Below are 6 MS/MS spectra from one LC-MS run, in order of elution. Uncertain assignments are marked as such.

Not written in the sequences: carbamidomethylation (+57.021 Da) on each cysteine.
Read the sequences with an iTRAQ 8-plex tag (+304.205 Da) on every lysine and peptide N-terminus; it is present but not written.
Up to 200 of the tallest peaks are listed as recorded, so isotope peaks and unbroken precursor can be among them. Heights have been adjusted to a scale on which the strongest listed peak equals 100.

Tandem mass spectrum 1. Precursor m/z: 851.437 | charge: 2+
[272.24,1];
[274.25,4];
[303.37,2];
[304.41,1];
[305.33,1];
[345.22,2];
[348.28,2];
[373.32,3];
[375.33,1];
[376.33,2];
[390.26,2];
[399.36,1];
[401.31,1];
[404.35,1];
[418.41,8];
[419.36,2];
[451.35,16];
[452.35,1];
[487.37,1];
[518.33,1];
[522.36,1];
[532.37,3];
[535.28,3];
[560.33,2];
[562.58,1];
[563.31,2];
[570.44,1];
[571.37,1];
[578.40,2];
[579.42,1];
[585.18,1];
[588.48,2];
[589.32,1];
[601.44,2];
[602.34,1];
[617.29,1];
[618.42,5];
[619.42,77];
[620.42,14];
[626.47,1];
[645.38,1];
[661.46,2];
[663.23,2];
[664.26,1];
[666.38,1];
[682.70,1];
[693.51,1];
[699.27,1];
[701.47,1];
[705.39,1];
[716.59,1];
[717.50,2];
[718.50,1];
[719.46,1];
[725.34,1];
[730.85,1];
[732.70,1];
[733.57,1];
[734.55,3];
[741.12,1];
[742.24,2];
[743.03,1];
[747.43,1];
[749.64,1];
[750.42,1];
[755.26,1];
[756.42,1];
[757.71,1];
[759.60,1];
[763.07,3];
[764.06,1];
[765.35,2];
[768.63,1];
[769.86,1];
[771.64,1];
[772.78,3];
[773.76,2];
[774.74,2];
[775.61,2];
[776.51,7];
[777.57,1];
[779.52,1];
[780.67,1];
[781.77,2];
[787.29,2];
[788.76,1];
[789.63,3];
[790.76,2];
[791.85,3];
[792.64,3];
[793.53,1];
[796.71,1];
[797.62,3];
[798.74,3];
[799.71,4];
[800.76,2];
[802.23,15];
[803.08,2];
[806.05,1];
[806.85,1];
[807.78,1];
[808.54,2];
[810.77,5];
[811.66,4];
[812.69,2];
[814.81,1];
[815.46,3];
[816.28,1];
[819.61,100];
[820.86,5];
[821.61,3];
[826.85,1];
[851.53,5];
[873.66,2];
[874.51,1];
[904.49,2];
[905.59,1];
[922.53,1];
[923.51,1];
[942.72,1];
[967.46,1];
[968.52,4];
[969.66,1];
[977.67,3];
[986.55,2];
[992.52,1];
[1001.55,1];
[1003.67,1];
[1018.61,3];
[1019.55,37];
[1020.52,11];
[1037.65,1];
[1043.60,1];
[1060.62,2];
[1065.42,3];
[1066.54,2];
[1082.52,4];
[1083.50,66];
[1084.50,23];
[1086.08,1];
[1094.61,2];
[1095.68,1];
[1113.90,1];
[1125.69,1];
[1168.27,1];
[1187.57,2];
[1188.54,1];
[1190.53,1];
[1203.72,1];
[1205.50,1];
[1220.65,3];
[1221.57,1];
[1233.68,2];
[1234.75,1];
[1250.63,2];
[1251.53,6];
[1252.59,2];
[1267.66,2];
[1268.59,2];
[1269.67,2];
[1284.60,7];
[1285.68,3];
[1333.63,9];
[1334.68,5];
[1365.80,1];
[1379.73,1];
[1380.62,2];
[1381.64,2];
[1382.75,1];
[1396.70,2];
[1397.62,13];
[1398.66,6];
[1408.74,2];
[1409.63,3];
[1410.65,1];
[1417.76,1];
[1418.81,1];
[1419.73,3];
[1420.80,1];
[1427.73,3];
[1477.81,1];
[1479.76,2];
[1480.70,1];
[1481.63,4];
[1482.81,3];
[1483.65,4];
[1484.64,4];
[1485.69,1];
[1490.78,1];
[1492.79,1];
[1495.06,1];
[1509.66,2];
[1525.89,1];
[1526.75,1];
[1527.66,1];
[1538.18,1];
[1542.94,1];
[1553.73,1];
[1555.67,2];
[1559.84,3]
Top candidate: ICM[+15.9949]NEDPAK, probability 0.85
Mods: oxidation on M3; Stretches of unproven order: N4-E5, P7-A8
Interpreted peaks: 390.26: a_1, 418.41: b_1, 419.36: b_1 M+1, 451.35: y_1, 452.35: y_1 M+1, 560.33: b_2-H2O, 578.40: b_2, 579.42: b_2 M+1, 601.44: y_3-H2O, 602.34: y_3-H2O M+1, 619.42: y_3, 620.42: y_3 M+1, 734.55: y_4, 968.52: b_5, 969.66: b_5 M+1, 977.67: y_6, 1065.42: b_6-H2O, 1083.50: b_6, 1084.50: b_6 M+1, 1251.53: b_8, 1252.59: b_8 M+1, 1267.66: y_8-NH3, 1284.60: y_8, 1285.68: y_8 M+1

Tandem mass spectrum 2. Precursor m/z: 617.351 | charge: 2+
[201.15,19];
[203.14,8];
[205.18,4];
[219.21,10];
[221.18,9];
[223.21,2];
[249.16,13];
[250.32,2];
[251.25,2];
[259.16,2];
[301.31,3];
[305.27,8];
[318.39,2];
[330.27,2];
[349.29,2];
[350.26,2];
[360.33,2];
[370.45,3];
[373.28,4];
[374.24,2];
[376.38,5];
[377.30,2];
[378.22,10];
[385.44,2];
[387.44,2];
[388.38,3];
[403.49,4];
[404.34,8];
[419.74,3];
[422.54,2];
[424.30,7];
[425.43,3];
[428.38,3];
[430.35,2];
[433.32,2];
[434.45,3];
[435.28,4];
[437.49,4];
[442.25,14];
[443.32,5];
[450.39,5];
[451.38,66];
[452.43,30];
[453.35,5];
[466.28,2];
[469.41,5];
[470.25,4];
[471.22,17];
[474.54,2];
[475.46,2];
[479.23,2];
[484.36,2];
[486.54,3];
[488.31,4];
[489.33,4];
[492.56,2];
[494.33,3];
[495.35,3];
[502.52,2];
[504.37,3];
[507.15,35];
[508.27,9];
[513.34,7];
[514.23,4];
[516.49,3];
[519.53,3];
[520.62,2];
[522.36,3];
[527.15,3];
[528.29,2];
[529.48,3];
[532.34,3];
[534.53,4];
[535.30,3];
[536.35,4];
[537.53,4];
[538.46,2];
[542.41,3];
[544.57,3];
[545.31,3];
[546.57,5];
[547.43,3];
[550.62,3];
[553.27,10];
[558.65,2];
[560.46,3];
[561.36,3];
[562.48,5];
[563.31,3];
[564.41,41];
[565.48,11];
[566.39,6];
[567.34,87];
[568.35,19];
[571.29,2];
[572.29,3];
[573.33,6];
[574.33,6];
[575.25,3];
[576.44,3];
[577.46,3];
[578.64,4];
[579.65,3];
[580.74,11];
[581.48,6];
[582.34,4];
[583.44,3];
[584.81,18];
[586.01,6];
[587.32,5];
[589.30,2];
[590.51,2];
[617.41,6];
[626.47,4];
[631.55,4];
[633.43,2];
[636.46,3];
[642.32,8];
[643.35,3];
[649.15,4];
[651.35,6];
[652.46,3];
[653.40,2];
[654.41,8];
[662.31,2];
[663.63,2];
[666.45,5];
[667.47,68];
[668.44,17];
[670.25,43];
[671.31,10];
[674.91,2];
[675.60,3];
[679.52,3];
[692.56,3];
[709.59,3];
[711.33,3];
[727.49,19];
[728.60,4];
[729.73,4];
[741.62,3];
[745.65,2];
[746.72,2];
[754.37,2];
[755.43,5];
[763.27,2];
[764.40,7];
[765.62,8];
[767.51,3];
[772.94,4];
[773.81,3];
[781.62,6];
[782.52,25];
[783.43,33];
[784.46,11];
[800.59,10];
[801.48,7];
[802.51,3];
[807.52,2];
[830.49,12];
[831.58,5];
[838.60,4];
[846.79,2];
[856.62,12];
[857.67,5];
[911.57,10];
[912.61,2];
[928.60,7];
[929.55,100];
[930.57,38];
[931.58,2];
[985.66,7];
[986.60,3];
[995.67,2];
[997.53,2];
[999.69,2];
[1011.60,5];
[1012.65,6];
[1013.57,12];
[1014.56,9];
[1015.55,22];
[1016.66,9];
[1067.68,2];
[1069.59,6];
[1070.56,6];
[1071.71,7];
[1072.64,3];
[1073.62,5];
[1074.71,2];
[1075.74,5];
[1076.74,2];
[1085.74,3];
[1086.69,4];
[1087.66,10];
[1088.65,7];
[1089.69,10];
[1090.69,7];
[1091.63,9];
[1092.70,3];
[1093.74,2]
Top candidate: no peptide assigned

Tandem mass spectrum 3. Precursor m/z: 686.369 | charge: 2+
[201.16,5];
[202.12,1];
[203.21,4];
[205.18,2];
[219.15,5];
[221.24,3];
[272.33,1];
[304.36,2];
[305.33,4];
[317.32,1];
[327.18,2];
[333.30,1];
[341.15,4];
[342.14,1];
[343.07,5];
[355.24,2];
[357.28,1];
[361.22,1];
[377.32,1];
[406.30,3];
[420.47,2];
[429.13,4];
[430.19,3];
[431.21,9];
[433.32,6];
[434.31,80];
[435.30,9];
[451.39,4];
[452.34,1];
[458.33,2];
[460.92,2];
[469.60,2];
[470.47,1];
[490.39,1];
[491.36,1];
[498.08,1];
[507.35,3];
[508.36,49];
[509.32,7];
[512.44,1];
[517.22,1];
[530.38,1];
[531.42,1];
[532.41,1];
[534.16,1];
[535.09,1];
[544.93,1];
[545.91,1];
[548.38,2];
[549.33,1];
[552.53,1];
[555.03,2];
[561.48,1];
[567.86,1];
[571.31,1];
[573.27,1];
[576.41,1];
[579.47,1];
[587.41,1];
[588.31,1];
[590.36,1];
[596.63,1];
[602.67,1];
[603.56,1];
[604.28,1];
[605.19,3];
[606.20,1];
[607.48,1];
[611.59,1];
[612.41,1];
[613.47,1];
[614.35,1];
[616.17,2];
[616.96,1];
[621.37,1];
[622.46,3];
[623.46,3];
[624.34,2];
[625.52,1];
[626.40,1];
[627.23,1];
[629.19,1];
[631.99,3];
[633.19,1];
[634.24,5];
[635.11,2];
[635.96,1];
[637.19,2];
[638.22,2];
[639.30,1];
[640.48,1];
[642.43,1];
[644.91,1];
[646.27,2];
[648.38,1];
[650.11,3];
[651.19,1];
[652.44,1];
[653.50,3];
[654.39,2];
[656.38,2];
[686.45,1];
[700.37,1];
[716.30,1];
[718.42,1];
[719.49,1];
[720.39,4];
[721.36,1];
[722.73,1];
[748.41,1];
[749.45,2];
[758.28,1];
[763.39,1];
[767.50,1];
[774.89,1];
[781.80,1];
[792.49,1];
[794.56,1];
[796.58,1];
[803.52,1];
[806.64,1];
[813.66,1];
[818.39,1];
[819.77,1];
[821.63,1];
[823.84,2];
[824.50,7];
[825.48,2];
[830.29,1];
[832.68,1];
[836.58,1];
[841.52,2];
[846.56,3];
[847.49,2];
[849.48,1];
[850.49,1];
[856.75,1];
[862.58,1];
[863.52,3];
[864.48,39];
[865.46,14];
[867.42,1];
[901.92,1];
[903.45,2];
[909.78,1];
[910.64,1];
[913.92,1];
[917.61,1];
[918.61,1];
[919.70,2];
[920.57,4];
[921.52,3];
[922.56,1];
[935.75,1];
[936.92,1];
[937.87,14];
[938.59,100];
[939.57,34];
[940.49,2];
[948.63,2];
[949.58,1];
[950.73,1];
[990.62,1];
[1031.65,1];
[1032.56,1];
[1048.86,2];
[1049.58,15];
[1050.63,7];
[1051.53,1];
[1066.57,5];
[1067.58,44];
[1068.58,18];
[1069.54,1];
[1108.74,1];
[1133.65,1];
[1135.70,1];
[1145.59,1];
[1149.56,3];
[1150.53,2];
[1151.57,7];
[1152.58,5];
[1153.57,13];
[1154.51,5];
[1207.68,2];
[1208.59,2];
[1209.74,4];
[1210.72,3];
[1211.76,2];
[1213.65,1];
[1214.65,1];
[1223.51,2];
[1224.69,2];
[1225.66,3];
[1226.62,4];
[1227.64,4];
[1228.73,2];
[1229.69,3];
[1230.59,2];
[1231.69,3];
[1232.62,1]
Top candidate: QNSDDGK, probability 0.75
Interpreted peaks: 434.31: y_1-NH3, 435.30: y_1-NH3 M+1, 451.39: y_1, 452.34: y_1 M+1, 508.36: y_2, 509.32: y_2 M+1, 623.46: y_3, 720.39: y_4-H2O, 721.36: y_4-H2O M+1, 864.48: b_5, 865.46: b_5 M+1

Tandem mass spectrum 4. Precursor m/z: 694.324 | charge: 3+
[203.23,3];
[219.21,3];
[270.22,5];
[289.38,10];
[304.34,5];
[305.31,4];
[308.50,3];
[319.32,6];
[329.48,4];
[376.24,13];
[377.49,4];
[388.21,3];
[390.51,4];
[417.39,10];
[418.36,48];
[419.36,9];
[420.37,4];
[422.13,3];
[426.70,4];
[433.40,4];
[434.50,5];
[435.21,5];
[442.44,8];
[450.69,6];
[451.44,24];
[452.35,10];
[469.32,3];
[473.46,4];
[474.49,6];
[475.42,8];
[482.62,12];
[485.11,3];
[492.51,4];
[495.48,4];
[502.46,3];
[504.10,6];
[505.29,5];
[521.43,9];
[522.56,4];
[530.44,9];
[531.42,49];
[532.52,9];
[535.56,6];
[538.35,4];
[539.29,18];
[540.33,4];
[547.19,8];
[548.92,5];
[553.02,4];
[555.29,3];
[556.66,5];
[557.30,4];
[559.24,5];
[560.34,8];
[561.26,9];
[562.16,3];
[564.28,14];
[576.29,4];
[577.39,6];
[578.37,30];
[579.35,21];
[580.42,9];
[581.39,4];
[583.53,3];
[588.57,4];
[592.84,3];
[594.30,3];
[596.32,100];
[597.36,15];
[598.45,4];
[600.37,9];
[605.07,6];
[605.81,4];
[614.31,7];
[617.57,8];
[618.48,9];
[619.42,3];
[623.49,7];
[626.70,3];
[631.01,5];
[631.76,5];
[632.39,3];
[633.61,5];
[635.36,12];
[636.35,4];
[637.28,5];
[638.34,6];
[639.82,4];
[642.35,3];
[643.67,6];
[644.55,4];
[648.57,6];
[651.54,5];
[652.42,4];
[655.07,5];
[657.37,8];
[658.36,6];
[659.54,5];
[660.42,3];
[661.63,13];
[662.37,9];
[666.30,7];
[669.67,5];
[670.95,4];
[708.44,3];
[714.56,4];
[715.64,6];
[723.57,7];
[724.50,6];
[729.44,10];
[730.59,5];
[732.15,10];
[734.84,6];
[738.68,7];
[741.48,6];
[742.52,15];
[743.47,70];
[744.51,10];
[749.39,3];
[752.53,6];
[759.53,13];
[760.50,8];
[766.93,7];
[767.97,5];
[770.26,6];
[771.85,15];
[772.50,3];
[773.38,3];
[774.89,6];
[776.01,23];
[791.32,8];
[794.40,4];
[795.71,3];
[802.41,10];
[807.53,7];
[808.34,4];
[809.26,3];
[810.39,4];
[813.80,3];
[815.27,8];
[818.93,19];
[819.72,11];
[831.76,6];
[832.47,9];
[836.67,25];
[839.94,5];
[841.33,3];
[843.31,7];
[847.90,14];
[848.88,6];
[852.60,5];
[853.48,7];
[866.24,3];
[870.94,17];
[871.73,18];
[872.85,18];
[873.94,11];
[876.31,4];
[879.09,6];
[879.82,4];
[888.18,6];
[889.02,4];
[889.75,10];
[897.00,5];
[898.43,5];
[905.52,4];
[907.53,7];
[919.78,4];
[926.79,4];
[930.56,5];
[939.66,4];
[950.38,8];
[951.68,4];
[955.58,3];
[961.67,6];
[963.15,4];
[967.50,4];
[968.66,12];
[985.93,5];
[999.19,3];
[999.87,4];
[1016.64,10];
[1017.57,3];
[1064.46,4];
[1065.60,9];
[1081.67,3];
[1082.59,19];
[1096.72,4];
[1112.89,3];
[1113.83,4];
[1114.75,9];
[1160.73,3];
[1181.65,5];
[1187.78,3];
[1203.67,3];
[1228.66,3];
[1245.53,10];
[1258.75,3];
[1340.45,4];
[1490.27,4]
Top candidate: LISWCDNEYGYSNR, probability 0.98
Mods: only the fixed ones; Stretches of unproven order: W4-Y9, S12-R14
Interpreted peaks: 376.24: y_3, 418.36: b_1, 419.36: b_1 M+1, 531.42: b_2, 532.52: b_2 M+1, 539.29: y_4, 540.33: y_4 M+1, 578.37: y_5-H2O, 596.32: y_5, 600.37: b_3-H2O, 618.48: b_3, 619.42: b_3 M+1, 743.47: b_9++, 771.85: b_10++, 776.01: y_12++, 832.47: y_13++

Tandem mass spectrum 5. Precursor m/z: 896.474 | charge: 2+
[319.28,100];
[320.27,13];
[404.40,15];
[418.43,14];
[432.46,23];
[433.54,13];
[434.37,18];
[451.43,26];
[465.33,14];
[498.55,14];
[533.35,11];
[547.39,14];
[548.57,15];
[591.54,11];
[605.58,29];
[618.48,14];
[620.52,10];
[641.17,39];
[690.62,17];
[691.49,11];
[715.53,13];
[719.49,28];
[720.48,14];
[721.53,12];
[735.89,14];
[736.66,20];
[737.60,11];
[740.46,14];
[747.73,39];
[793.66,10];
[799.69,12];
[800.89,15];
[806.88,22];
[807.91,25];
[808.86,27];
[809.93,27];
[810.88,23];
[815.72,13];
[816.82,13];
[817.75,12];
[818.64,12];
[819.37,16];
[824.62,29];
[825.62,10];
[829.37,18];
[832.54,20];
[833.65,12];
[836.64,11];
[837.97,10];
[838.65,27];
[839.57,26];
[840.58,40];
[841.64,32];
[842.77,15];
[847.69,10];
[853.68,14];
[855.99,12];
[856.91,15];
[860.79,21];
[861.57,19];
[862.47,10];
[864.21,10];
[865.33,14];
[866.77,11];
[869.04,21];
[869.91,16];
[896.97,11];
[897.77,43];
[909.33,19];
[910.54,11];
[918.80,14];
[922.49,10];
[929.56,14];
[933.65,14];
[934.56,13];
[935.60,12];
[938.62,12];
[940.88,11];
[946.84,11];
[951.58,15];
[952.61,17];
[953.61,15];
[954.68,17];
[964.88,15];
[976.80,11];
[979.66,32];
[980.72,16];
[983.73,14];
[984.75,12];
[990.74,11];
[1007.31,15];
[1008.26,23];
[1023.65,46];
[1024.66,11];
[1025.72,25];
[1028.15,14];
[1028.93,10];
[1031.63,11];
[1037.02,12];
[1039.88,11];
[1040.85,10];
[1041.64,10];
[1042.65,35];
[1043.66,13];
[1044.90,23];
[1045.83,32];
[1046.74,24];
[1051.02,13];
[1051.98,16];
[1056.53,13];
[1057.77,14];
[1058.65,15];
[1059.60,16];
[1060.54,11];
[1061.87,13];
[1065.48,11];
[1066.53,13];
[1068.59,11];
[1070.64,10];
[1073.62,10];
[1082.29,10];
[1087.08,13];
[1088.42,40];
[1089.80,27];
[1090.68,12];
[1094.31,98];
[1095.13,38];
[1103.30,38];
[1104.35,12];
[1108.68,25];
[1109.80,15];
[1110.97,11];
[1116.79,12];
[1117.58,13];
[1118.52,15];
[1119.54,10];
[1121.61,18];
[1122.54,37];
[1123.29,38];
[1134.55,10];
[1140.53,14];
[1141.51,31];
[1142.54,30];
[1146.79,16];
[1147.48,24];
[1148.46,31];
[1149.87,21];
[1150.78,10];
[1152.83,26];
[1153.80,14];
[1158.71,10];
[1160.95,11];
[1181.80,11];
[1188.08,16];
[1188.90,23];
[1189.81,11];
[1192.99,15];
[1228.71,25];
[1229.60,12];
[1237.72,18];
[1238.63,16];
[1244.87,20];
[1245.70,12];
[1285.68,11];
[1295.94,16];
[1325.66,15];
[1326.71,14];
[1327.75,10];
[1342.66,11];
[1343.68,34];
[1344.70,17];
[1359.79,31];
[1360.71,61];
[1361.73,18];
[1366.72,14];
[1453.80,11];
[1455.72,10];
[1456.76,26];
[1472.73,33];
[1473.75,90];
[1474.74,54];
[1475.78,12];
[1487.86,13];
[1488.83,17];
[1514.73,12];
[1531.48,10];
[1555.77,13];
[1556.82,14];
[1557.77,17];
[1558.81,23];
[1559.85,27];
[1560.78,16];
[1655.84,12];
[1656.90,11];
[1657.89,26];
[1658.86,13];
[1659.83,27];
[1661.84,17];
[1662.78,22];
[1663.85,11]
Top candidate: none found

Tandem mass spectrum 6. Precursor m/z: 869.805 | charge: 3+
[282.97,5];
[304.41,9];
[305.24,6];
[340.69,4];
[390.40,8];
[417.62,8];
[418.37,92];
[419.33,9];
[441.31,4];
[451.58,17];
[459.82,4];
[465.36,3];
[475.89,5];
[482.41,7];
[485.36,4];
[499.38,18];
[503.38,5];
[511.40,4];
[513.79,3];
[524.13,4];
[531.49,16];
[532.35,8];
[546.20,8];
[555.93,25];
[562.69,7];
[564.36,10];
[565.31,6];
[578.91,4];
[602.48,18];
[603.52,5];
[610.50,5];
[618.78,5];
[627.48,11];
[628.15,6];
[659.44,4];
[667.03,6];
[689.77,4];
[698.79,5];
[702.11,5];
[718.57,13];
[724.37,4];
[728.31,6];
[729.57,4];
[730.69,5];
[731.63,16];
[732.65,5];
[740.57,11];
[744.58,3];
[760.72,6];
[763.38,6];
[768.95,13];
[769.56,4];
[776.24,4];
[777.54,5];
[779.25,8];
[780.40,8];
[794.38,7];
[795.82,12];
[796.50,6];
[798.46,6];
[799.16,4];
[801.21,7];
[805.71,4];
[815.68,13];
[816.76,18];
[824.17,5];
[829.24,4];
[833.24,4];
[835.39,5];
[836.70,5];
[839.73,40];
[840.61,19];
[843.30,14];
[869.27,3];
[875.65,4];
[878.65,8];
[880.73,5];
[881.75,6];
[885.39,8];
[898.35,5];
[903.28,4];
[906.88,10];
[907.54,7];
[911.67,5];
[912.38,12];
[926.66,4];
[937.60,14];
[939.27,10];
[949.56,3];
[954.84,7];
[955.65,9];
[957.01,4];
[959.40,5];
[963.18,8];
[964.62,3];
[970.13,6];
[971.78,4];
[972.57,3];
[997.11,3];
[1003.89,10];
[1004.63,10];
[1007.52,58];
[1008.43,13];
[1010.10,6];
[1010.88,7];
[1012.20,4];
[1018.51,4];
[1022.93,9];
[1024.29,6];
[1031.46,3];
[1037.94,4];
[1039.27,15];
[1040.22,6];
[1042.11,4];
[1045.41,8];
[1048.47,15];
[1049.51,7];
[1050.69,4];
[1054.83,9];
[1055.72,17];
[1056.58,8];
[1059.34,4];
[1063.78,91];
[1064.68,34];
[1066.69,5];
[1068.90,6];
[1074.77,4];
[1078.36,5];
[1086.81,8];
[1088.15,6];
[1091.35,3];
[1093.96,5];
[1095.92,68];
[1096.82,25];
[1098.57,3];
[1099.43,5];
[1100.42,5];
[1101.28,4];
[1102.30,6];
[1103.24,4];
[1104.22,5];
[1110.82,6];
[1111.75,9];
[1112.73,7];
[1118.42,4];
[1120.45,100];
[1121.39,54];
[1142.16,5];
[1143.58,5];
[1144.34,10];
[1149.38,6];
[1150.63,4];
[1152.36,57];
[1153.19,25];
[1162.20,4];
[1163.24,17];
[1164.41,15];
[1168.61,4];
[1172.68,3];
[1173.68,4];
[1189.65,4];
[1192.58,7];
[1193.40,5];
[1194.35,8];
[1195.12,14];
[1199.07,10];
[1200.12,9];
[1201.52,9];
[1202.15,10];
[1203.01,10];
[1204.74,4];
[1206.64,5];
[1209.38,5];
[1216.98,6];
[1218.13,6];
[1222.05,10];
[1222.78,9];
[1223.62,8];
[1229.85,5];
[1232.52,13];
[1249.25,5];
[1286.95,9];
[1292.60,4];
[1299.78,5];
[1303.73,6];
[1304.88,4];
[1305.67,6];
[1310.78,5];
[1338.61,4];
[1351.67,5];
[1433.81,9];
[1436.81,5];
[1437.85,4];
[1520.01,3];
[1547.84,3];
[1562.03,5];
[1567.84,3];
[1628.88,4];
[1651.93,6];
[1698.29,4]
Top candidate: ILAEFEM[+15.9949]TLERDVLQPLNR, probability 0.98
Mods: oxidation on M7; Stretches of unproven order: M7-E10, R11-D12, V13-L14, P16-R19
Interpreted peaks: 390.40: a_1, 418.37: b_1, 419.33: b_1 M+1, 499.38: y_4, 531.49: b_2, 555.93: y_9++, 602.48: b_3, 603.52: b_3 M+1, 627.48: y_5, 718.57: y_12-H2O++, 731.63: b_4, 732.65: b_4 M+1, 740.57: y_6 or b_10-H2O++, 839.73: y_7, 840.61: y_7 M+1, 878.65: b_5, 885.39: b_12++, 937.60: y_8-NH3, 939.27: y_15++, 1003.89: y_16++, 1007.52: b_6, 1008.43: b_6 M+1, 1039.27: y_17++, 1086.81: y_18-H2O++, 1095.92: y_18++

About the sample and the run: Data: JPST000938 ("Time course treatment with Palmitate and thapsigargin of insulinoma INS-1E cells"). The sample was prepared from Rattus rattus. The sample: material: INS-1E insulinoma cells; strain: INS-1E. Proteins were digested with trypsin. Tandem mass spectra were obtained on LTQ Orbitrap Velos by means of CID fragmentation. Low-resolution MS/MS; allow 0.5 m/z on fragment masses.